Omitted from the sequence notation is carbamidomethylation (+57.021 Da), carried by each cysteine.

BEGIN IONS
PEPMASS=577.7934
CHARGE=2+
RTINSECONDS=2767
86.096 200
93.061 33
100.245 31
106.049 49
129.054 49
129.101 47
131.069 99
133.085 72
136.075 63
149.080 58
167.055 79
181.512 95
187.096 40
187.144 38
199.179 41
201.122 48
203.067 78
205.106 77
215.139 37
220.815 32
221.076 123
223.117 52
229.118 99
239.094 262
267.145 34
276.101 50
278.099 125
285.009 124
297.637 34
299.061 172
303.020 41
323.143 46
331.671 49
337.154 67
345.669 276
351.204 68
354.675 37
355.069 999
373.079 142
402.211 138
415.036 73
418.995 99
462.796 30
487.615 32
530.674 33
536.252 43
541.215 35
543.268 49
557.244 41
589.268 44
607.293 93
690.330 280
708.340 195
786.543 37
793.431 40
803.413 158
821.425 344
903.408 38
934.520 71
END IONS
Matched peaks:
- y(1), 106.05
- y(2), 221.08
- b(3), 323.14
- b(5), 536.25
- b(6), 607.29
- b(7), 708.34
- b(7)^2+, 354.68
- b(8), 821.43
- y(2)-18, 203.07
- b(7)-18, 690.33
- b(7)-18^2+, 345.67
- b(8)-18, 803.41
- b(8)-18^2+, 402.21
- a(8), 793.43
- imm. L/I, 86.10
Ranking:
1. HNAVNATLIDS: confident
Error: -0.4 ppm | Matched intensity: 35% | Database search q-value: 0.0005 | Organism: Homo sapiens | Neutral mass: 1153.572 Da | Residues whose order the peaks leave open: H1-A3, V4-N5

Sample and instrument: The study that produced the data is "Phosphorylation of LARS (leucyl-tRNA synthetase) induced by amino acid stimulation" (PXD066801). Origin (species): Homo sapiens. HEK293T cells transfected with FLAG-LARS; RIPA lysis, anti-FLAG resin pull-down, SDS-PAGE, in-gel trypsin digestion of LARS band, graphite desalting; label-free LC-MS/MS on Orbitrap Eclipse. Recorded for this sample: strain: HEK293T; material: cells; genotype: overexpression of FLAG-tagged LARS; extract: anti-FLAG affinity purification, in-gel digest of LARS band. The enzyme used for digestion was trypsin. Acquisition was done on Orbitrap Eclipse.